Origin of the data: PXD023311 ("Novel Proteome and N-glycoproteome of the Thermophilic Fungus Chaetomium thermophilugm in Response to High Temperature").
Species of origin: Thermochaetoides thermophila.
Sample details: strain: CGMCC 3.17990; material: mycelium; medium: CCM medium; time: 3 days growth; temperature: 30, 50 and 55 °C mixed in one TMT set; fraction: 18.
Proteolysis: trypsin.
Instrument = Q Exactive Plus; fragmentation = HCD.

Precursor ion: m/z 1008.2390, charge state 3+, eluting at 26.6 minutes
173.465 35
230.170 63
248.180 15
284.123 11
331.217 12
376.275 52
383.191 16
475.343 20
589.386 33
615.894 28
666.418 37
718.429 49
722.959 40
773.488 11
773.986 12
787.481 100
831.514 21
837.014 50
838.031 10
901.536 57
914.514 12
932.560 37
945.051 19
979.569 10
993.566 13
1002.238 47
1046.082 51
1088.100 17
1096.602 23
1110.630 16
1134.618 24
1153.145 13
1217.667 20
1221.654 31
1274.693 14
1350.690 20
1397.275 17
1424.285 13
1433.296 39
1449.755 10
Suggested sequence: unknown
Measured neutral mass: 3021.695 Da